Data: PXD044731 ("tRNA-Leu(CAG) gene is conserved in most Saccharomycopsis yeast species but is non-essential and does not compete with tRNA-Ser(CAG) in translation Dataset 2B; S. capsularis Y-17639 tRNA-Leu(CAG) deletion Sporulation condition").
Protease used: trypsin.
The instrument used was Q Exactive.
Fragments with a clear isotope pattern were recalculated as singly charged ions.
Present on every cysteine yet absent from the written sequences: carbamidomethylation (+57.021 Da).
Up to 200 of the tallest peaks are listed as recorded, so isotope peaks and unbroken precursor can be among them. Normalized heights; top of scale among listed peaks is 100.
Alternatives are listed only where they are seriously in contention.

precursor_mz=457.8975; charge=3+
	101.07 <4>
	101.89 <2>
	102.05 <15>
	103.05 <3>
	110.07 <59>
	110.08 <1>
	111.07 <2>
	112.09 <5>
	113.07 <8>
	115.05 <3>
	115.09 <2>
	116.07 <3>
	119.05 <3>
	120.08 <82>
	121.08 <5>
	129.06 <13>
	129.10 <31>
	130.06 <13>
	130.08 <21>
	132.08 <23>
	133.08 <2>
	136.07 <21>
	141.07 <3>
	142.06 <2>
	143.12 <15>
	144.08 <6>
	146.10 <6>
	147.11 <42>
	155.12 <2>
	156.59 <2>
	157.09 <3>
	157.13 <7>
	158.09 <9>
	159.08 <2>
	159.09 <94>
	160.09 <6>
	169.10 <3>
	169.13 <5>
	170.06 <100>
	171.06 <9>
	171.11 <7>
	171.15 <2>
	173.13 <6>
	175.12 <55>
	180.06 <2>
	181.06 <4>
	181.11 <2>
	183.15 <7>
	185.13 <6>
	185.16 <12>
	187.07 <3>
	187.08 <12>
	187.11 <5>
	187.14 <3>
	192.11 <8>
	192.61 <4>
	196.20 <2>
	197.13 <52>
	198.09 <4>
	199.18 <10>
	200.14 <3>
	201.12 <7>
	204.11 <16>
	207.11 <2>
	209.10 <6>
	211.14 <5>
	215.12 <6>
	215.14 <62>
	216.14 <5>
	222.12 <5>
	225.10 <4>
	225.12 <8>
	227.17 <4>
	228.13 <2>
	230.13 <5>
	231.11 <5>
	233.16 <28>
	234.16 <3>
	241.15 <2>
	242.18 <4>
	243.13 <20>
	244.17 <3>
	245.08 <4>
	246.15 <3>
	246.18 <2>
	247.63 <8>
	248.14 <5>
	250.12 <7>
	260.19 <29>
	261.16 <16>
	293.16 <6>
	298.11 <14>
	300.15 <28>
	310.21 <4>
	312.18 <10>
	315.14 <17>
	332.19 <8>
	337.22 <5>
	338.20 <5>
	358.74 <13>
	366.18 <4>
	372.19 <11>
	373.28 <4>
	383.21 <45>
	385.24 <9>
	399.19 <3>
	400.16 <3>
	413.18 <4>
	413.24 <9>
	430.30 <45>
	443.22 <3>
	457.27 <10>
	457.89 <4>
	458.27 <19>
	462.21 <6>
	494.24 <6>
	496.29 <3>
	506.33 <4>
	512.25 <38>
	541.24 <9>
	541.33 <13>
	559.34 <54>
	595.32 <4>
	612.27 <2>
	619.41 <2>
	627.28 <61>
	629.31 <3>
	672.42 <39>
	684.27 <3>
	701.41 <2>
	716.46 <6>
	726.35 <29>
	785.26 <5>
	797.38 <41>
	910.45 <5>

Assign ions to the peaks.
Imm-Q (101.07); Imm-E (102.05); Imm-H (110.07); Imm-H M+1 (111.07); Imm-R-17 (112.09); Imm-F (120.08); Imm-F M+1 (121.08); y2^2 (156.59); y1-17 (158.09); Imm-W (159.09); Imm-W M+1 (160.09); y1 (175.12); y3^2 (192.11); y3^2 M+1 (192.61); y4-18^2 (247.63); b2-17 (298.11); y2 (312.18); b2 (315.14); int FLA (332.19); y3-17 (366.18); y3 (383.21); y7^2 (399.19); parent^3 (457.89); b3 (462.21); y4-18 (494.24); y4 (512.25); y5 (627.28); y6 (726.35); y7 (797.38)

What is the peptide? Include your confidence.
WQFLAVDEAHR 0.99

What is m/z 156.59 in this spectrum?
The ion at m/z 156.59 is y2^2, corresponding to the last 2 residues (HR), charge 2+.

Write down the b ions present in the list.
b2 and b3.

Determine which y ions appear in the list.
y1, y2, y3, y4, y5, y6 and y7.

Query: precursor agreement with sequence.
A theoretical m/z of 457.8983 puts the error at -1.8 ppm.